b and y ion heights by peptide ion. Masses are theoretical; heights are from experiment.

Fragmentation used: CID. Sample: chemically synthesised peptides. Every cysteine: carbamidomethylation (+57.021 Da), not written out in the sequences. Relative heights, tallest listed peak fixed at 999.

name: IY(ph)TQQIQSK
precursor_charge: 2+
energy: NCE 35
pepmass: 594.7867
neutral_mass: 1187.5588
# mass	height	Annotation
234.145	80	y2
357.121	559	b2
362.203	160	y3
458.169	120	b3
475.287	280	y4
538.245	20	y8++
586.227	579	b4
603.346	140	y5
714.286	180	b5
731.405	130	y6
827.370	140	b6
832.452	999	y7
955.428	80	b7
1042.460	30	b8
1075.482	130	y8
//

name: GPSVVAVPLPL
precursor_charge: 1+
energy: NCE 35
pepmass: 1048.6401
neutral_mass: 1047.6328
# mass	height	Annotation
341.182	11	b4
439.292	172	y4
440.250	21	b5
511.287	161	b6
538.360	75	y5
609.397	64	y6
610.356	827	b7
707.409	43	b8
708.465	21	y7
820.493	999	b9
917.545	494	b10
991.619	21	y10
//

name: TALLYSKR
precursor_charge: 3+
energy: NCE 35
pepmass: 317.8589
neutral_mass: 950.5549
# mass	height	Annotation
173.092	120	b2
175.119	50	y1
277.158	20	y4++
286.176	20	b3
303.214	220	y2
333.700	50	y5++
389.229	10	b7++
390.246	999	y3
425.761	180	y7++
553.309	30	y4
//

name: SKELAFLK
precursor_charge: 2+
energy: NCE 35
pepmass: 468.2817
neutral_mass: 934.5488
# mass	height	Annotation
147.113	50	y1
216.134	220	b2
260.197	70	y2
345.177	130	b3
395.229	10	b7++
407.265	130	y3
424.766	130	y7++
458.261	210	b4
478.302	140	y4
529.298	60	b5
591.386	360	y5
676.366	80	b6
720.429	999	y6
789.451	180	b7
//

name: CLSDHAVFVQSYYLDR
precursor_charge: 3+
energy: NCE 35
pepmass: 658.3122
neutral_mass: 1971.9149
# mass	height	Annotation
274.122	31	b2
290.146	109	y2
307.124	16	b5++
342.642	62	b6++
361.154	16	b3
365.182	47	y5++
392.176	125	b7++
403.230	281	y3
408.698	94	y6++
465.711	375	b8++
472.727	203	y7++
476.181	16	b4
515.245	687	b9++
522.261	203	y8++
566.293	921	y4
579.274	718	b10++
595.796	125	y9++
613.240	250	b5
622.790	702	b11++
645.330	31	y10++
680.848	16	y11++
684.277	94	b6
704.322	265	b12++
729.357	687	y5
749.378	47	y12++
783.345	453	b7
785.853	156	b13++
806.891	31	y13++
816.389	999	y6
842.395	265	b14++
850.407	219	y14++
899.909	78	b15++
930.414	515	b8
944.447	500	y7
1029.482	281	b9
1043.516	62	y8
1157.541	62	b10
1190.584	62	y9
//

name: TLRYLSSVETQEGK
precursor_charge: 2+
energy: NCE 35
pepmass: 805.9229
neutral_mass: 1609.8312
# mass	height	Annotation
333.177	109	y3
371.240	145	b3
395.701	36	y7++
411.229	36	b7++
439.217	36	y8++
461.235	36	y4
482.733	18	y9++
525.285	36	b9++
534.303	91	b4
539.275	91	y10++
562.283	672	y5
575.809	145	b10++
620.806	54	y11++
639.838	73	b11++
647.388	363	b5
691.326	436	y6
698.857	309	y12++
704.359	127	b12++
732.870	73	b13++
734.420	254	b6
755.399	91	y13++
790.394	200	y7
821.452	127	b7
877.426	164	y8
920.520	636	b8
964.458	236	y9
1049.563	999	b9
1077.542	54	y10
1150.610	291	b10
1240.606	200	y11
1278.669	436	b11
1407.711	618	b12
1464.733	218	b13
//

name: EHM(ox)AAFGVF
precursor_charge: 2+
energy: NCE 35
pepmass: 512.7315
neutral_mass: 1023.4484
# mass	height	Annotation
166.086	280	y1
265.155	30	y2
322.176	60	y3
380.658	20	b7++
430.192	999	b8++
469.245	130	y4
485.181	30	b4
540.282	10	y5
556.218	100	b5
703.287	150	b6
760.308	90	b7
859.377	619	b8
//

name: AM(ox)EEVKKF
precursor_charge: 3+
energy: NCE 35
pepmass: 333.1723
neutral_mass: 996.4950
# mass	height	Annotation
166.086	34	y1
219.080	86	b2
261.176	999	y4++
294.181	34	y2
325.697	34	y5++
348.122	34	b3
390.219	379	y6++
416.715	34	b7++
422.276	52	y3
463.736	603	y7++
477.165	138	b4
//

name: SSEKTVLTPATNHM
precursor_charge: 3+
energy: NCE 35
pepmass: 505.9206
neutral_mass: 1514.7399
# mass	height	Annotation
287.117	10	y2
335.652	999	y6++
373.208	30	b7++
386.176	110	y7++
401.160	40	y3
423.732	270	b8++
432.209	20	b4
442.718	10	y8++
472.258	20	b9++
492.253	60	y9++
558.301	20	b11++
573.245	50	y5
606.824	20	y11++
632.325	30	b6
670.298	340	y6
671.345	140	y12++
683.852	20	b13++
745.409	90	b7
771.345	20	y7
846.457	350	b8
//

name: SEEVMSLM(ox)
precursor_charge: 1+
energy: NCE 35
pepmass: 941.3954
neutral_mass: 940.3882
# mass	height	Annotation
279.137	10	y2
346.124	30	b3
366.169	70	y3
445.193	40	b4
497.210	160	y4
576.233	160	b5
596.278	100	y5
663.265	190	b6
725.321	70	y6
776.349	999	b7
//

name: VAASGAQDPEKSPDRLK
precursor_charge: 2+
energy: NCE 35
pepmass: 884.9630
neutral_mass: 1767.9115
# mass	height	Annotation
386.203	10	b5
416.298	80	y3
457.241	30	b6
531.325	20	y4
535.304	20	y9++
585.299	40	b7
628.378	100	y5
692.365	20	y12++
700.326	360	b8
715.410	160	y6
720.876	50	y13++
755.368	70	b15++
764.392	90	y14++
799.910	110	y15++
811.910	90	b16++
835.429	40	y16++
843.505	110	y7
926.421	40	b10
1054.516	40	b11
1069.600	999	y9
1141.548	60	b12
1184.627	80	y10
1312.686	30	y11
1353.628	90	b14
1383.723	10	y12
1440.744	20	y13
//